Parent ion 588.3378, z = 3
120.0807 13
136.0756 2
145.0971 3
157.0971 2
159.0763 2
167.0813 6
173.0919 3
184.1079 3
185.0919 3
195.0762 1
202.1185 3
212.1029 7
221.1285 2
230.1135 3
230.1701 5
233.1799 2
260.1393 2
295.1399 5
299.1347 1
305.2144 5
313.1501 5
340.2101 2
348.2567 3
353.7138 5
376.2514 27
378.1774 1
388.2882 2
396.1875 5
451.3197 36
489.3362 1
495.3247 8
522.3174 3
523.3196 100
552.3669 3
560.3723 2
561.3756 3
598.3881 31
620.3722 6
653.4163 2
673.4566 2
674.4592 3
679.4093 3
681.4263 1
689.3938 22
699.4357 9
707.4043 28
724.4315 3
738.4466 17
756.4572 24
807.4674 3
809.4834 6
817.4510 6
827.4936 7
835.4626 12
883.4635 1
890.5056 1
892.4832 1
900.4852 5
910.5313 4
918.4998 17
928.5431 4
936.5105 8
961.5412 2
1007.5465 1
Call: (tmtpro)-AFPSQTAGTFK(tmtpro) (prob. 0.99)
Mods: a TMTpro tag on the N-terminus and a TMTpro tag on K11
Formula: C69[13C]14H129N15[15N]4O22
Calculated mass: 1761.9911 Da
Explained intensity: 87%
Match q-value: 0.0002
From protein: BAR/IMD domain-containing adapter protein 2 (Baiap2, Q6GMN2)
Residues: 478-488
Peak annotations: 120.0807 immonium F; 145.0971 TA-CO internal; 157.0971 PS-CO internal; 159.0763 GT internal; 167.0813 PS-H2O internal; 173.0919 TA internal; 185.0919 PS internal; 202.1185 QT-CO internal; 212.1029 QT-H2O internal; 230.1135 QT internal; 295.1399 PSQ-H2O internal; 305.2144 intact tag; 313.1501 PSQ internal; 348.2567 a(1); 376.2514 b(1); 451.3197 y(1); 495.3247 a(2); 523.3196 b(2); 598.3881 y(2); 620.3722 b(3); 679.4093 a(4); 681.4263 y(3)-H2O; 689.3938 b(4)-H2O; 699.4357 y(3); 707.4043 b(4); 738.4466 y(4)-H2O; 756.4572 y(4); 807.4674 a(5); 809.4834 y(5)-H2O; 817.4510 b(5)-H2O; 827.4936 y(5); 835.4626 b(5); 910.5313 y(6)-H2O; 918.4998 b(6)-H2O; 928.5431 y(6); 936.5105 b(6); 1007.5465 b(7)

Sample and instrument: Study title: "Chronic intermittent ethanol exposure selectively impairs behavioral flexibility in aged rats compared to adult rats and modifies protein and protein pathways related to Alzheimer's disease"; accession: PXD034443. The sample originates from Rattus norvegicus. Recorded for this sample: material: hippocampus; time: young adult (8 weeks old at start); tmt mix: ethanol gavage and water gavage rats; fraction: 14. Enzyme used for proteolysis: trypsin. The peptides were measured on Q Exactive HF.